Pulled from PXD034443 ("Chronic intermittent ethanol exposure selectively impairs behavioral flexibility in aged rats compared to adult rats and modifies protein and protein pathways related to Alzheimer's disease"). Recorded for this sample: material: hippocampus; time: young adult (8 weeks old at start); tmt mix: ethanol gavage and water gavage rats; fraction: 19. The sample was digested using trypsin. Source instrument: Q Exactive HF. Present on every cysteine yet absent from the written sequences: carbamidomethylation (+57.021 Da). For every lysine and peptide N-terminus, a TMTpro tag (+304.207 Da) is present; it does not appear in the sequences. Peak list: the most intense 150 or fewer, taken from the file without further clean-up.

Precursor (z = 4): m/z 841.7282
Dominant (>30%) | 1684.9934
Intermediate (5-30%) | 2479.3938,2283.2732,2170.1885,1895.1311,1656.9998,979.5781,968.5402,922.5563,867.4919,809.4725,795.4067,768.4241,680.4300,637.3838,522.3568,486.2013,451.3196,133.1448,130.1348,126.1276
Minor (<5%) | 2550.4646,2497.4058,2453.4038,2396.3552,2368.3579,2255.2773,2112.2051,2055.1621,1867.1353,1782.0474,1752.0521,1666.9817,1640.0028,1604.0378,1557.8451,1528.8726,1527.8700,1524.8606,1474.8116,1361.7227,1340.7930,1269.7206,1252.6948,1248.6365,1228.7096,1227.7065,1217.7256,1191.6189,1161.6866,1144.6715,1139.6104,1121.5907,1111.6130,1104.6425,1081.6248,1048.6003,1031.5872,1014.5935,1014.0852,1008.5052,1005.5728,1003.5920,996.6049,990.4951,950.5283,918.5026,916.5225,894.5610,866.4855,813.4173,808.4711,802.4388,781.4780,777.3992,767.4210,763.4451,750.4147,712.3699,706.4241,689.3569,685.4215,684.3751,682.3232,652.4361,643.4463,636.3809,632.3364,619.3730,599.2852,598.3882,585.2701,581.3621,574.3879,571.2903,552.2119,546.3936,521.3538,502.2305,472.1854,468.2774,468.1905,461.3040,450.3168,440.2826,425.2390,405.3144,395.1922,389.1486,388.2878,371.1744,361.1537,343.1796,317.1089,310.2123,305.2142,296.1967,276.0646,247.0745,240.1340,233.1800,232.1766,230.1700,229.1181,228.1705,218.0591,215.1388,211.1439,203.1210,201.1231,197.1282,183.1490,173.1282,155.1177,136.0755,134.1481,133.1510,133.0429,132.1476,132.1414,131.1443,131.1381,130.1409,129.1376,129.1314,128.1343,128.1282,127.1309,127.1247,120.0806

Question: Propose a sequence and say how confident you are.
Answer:
1. YLVELGCIKPLCDLLTVMDAK: 99%

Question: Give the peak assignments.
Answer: 126.1276 (reporter ion), 127.1247 (reporter ion), 127.1309 (reporter ion), 128.1282 (reporter ion), 128.1343 (reporter ion), 129.1314 (reporter ion), 129.1376 (reporter ion), 130.1348 (reporter ion), 130.1409 (reporter ion), 131.1381 (reporter ion), 131.1443 (reporter ion), 132.1414 (reporter ion), 132.1476 (reporter ion), 133.0429 (imm C(cam)), 133.1448 (reporter ion), 133.1510 (reporter ion), 134.1481 (reporter ion), 136.0755 (imm Y), 173.1282 (internal TV-CO), 183.1490 (internal PL-CO), 197.1282 (internal LT-H2O), 201.1231 (internal TV), 211.1439 (internal PL), 215.1388 (internal LT), 218.0591 (internal GC), 229.1181 (internal VE), 247.0745 (internal MD), 276.0646 (internal CD), 305.2142 (intact tag), 371.1744 (internal PLC), 389.1486 (internal LCD), 440.2826 (a1), 451.3196 (y1), 468.2774 (b1), 486.2013 (internal PLCD), 502.2305 (internal LCDL), 522.3568 (y2), 546.3936 (internal IK), 581.3621 (b2), 599.2852 (internal PLCDL), 619.3730 (y3-H2O), 637.3838 (y3), 643.4463 (internal IKP), 652.4361 (a3), 680.4300 (b3), 706.4241 (internal CIK), 712.3699 (internal PLCDLL), 750.4147 (y4-H2O), 763.4451 (internal GCIK), 768.4241 (y4), 781.4780 (a4), 809.4725 (b4), 867.4919 (y5), 894.5610 (a5), 922.5563 (b5), 950.5283 (y6-H2O), 968.5402 (y6), 979.5781 (b6), 1081.6248 (y7), 1104.6425 (y14-NH3++), 1111.6130 (a7), 1121.5907 (b7-H2O), 1139.6104 (b7), 1252.6948 (b8), 1656.9998 (a9), 1666.9817 (b9-H2O), 1684.9934 (b9), 1782.0474 (b10), 1867.1353 (a11), 1895.1311 (b11), 2055.1621 (b12), 2112.2051 (y13), 2170.1885 (b13), 2255.2773 (a14), 2283.2732 (b14), 2368.3579 (a15), 2396.3552 (b15), 2479.3938 (b16-H2O), 2497.4058 (b16)

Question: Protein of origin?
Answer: Importin subunit alpha-5 (Kpna1, P83953), residues 418 to 438.

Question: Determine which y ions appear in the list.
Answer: y1, y2, y3, y4, y5, y6, y7 and y13.

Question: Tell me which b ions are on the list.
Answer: b1, b2, b3, b4, b5, b6, b7, b8, b9, b10, b11, b12, b13, b14, b15 and b16.

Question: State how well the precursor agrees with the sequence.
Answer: Error in ppm: 0.0 (calculated m/z 841.7282).